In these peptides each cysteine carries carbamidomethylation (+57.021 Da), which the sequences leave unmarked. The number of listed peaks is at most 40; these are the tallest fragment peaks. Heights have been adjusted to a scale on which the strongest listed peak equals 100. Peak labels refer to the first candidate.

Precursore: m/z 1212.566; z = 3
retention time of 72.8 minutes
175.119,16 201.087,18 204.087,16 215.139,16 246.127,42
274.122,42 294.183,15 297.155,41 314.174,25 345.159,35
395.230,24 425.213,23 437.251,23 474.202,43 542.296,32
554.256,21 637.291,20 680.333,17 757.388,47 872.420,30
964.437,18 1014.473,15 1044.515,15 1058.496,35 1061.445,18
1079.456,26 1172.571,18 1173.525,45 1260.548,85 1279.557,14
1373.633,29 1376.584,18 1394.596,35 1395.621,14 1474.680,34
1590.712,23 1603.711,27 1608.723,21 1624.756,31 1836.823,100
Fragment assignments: 201.087 -> b(2), 215.139 -> internal-LT, 294.183 -> y(2), 297.155 -> internal-PAQ, 314.174 -> b(3), 395.230 -> y(3), 425.213 -> internal-PAQQ, 474.202 -> b(8)-17^2, 542.296 -> y(4), 554.256 -> internal-PAQQE, 757.388 -> y(6), 872.420 -> y(7), 964.437 -> b(8), 1014.473 -> y(17)^2, 1058.496 -> y(8), 1061.445 -> b(9)-18, 1079.456 -> b(9), 1173.525 -> y(9), 1260.548 -> y(10), 1279.557 -> b(11), 1373.633 -> y(11), 1376.584 -> b(12)-18, 1394.596 -> b(12), 1474.680 -> y(12), 1590.712 -> b(14)-18, 1603.711 -> y(13), 1608.723 -> b(14)
Peptide call: EALKDEYDDLSDLTPAQQETLSDWDSQFTFK
Probability: 0.99
Other candidates: none found
Modifications: none
Monoisotopic mass: 3634.6475 Da
Bonds covered: 18 of 30
Protein's organism: Zalophus californianus
Observed mass: 3634.676 Da
Residues whose order the peaks leave open: E1-A2, K4-D8, L10-S11, L13-T14, P15-Q18, S26-Q27, F30-K31

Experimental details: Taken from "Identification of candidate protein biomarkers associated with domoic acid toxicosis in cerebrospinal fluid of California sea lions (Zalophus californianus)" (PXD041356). Source organism: Zalophus californianus. The sample: material: cerebrospinal fluid; setting: stranded animals in rehabilitation, collected post-mortem. The proteins had been digested by trypsin. Instrument of acquisition: Orbitrap Fusion Lumos.